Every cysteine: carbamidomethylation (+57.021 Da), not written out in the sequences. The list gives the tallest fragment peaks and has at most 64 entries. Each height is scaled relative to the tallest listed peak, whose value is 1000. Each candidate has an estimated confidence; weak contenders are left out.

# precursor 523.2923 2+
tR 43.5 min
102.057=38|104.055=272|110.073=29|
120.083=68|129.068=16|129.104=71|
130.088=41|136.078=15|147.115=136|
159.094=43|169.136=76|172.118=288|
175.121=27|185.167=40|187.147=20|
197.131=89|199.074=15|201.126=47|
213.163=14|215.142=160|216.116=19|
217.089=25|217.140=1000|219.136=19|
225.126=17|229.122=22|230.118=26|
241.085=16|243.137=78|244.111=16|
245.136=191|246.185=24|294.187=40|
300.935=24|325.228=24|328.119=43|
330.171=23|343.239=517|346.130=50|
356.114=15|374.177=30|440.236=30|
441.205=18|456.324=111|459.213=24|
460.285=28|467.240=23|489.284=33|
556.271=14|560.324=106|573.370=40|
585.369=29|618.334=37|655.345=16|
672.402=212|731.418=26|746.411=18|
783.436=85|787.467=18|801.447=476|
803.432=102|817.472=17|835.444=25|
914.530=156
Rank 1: MLESELPVK (99%)
Modified residues: none
Molecular formula: C46H80N10O15S
Calculated monoisotopic mass: 1044.5525 Da
Precursor mass error: +16.7 ppm
Bonds covered: 8 of 8
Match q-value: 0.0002
Protein: Knr4/Smi1-like domain-containing protein (BTBSAS_20218, A0A1D2L6H6)
Observed mass: 1044.570 Da
Residues whose order the peaks leave open: none
Fragment ions:
* 147.12 = y1
* 246.19 = y2
* 343.24 = y3
* 456.32 = y4
* 585.37 = y5
* 672.40 = y6
* 801.45 = y7
* 914.53 = y8
* 245.14 = b2
* 374.18 = b3
* 129.10 = y1-18
* 130.09 = y1-17
* 325.23 = y3-18
* 783.44 = y7-18
* 217.14 = a2
* 169.14 = int(PV-28)
* 197.13 = int(PV)
* 215.14 = int(LE-28)
* 225.13 = int(LE-18)
* 243.14 = int(LE)
* 328.12 = int(ESE-18)
* 330.17 = int(LES)
* 346.13 = int(ESE)
* 459.21 = int(LESE)
* 102.06 = imm. E
* 104.06 = imm. M

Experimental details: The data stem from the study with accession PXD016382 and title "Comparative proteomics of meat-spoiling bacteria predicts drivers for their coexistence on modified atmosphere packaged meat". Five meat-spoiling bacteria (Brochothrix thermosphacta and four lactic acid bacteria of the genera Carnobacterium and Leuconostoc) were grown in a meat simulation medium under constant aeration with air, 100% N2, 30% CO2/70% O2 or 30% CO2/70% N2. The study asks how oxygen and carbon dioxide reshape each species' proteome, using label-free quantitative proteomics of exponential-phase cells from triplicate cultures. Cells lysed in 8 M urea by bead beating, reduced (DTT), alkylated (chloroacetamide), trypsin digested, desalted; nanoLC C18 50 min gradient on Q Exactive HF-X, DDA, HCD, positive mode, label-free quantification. Experimental condition: material: bacterial cells; medium: meat simulation medium; time: exponential growth phase. Proteins were subjected to digestion with trypsin. MS instrument: Q Exactive HF-X | fragmentation: HCD.